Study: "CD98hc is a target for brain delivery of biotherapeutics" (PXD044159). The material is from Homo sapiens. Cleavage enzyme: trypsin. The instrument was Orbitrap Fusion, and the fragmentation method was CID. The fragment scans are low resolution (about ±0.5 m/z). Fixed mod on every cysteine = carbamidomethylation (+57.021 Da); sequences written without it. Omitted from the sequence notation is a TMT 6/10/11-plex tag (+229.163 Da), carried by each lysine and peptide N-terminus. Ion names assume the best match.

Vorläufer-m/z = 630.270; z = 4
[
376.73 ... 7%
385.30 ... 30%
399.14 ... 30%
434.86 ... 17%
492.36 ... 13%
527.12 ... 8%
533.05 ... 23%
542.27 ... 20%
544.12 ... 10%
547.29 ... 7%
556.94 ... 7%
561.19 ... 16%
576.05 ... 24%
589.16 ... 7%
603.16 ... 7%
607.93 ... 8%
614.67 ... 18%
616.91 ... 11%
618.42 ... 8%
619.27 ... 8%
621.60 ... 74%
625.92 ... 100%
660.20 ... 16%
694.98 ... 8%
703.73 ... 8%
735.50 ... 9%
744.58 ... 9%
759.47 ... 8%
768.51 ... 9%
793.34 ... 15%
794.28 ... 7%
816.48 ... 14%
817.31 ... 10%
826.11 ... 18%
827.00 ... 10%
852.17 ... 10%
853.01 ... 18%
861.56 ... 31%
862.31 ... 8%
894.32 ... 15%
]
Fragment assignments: 793.34: y7, 894.32: y8 +T, 703.73: y12 2+, 768.51: y13 2+ +E, 826.11: y14 2+ +D, 861.56: y15 2+ +A, 603.16: b3 +VCN, 660.20: b4 +G, 399.14: b5 2+ +H, 434.86: b6 2+ +A, 492.36: b7 2+ +D, 556.94: b8 2+ +E, 744.58: b11 2+ +CNT, 576.05: b13 3+ +HT, 759.47: y13-H2O 2+, 735.50: b11-H2O 2+, 625.92: parent-H2O 4+, 794.28: y7 isotope
Best match: VCNGHADECNTHTGACLGCR
Confidence: near certain, 99%
Other possibilities: none
Mods: only the fixed ones
Monoisotopic mass: 2517.0569 Da
Cleavage: one end was not made by the enzyme
Stretches of unproven order: V1-N3, C9-T11, G14-R20